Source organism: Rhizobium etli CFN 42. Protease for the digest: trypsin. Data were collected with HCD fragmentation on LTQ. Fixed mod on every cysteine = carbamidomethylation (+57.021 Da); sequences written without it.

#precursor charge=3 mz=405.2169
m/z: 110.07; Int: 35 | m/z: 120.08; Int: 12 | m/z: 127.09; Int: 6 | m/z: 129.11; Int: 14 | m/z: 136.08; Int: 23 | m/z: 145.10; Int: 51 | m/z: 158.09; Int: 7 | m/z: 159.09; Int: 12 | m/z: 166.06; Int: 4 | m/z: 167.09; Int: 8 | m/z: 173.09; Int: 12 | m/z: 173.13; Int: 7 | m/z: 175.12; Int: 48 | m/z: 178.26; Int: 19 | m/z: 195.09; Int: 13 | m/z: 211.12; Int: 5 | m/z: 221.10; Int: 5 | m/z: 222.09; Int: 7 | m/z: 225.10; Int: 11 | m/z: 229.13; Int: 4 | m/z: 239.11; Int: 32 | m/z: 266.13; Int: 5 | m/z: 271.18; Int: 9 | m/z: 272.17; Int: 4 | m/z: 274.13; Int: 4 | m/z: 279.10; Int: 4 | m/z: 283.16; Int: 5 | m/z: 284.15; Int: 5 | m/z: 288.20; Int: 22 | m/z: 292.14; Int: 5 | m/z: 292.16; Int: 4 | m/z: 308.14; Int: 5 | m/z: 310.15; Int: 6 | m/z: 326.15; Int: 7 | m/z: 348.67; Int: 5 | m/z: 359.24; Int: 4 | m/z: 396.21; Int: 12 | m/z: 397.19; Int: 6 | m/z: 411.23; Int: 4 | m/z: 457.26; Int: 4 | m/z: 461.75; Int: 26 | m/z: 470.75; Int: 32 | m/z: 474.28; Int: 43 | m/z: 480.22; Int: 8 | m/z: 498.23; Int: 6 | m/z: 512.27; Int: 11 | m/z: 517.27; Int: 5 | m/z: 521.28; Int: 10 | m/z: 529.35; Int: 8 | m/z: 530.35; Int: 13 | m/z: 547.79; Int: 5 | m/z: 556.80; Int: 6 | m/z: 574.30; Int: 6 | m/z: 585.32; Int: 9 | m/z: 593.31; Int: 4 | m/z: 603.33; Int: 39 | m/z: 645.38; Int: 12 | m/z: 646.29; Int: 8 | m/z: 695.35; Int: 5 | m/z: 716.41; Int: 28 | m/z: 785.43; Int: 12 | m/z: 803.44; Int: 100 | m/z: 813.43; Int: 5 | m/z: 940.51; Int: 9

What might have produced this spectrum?
TATHSIEWLR
Match confidence: 99%

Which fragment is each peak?
175.12 (y1+); 288.20 (y2+); 474.28 (y3+); 603.33 (y4+); 716.41 (y5+); 803.44 (y6+); 940.51 (y7+); 470.75 (y7++); 521.28 (y8++); 556.80 (y9++); 173.09 (b2+); 498.23 (b5+); 158.09 (y1-NH3+); 271.18 (y2-NH3+); 457.26 (y3-NH3+); 229.13 (y3-NH3++); 585.32 (y4-H2O+); 785.43 (y6-H2O+); 461.75 (y7-H2O++); 512.27 (y8-H2O++); 547.79 (y9-H2O++); 480.22 (b5-H2O+); 593.31 (b6-H2O+); 145.10 (a2+); 211.12 (TH-CO internal); 221.10 (TH-H2O internal); 225.10 (HS internal); 239.11 (TH internal); 292.14 (ATH-H2O internal); 308.14 (THS-H2O internal); 310.15 (ATH internal); 326.15 (THS internal); 397.19 (ATHS internal); 110.07 (H immonium); 159.09 (W immonium)

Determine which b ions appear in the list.
b2 and b5.

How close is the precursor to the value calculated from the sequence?
The computed m/z is 405.2157; the error is therefore +3.1 ppm.

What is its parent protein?
Probable transcriptional regulator protein, AsnC family (RHE_CH02438, Q2K7H1), residues 71 to 80.

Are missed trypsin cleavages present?
Count: 0.